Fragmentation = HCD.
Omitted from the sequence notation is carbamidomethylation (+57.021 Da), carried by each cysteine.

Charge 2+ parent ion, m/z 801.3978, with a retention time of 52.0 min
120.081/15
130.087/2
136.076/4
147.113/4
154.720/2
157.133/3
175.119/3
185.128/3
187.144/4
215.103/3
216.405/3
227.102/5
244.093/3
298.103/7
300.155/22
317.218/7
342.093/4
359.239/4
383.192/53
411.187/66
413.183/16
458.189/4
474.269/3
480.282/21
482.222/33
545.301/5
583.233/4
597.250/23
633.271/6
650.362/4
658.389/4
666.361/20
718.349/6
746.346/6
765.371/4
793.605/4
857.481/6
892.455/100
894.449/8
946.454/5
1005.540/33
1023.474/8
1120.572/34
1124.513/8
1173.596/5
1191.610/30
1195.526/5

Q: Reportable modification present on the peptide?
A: Yep: cyclisation to pyroglutamate on the N-terminus.

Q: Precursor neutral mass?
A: Using (m/z − 1.00728) × 2, the mass is 1600.781 Da.

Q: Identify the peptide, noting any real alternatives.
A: [Gln->pyro-Glu]-QDALADLPEWYGIK (confident)

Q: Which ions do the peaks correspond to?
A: y7 at 892.455 | b4 at 411.187 | a4 at 383.192 | y9 at 1120.572 | y8 at 1005.540 | b5 at 482.222 | y10 at 1191.610 | b6 at 597.250 | int DAL at 300.155 | y4 at 480.282 | y5 at 666.361 | int PEW at 413.183 | b3 at 298.103 | y3 at 317.218 | int PEWYG at 633.271 | int PEWYGI at 746.346 | y10-H2O at 1173.596 | int PE at 227.102 | immonium Y at 136.076 | y1 at 147.113 | int AL-CO at 157.133 | int AL at 185.128 | y1-NH3 at 130.087

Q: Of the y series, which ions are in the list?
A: y1, y3, y4, y5, y7, y8, y9 and y10.

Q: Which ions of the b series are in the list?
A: b3, b4, b5 and b6.

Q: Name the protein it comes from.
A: Leucine--tRNA ligase, mitochondrial (LARS2, Q15031), residues 253 to 266.

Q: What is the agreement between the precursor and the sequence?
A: The deviation from the calculated m/z of 801.3959 is +2.3 ppm.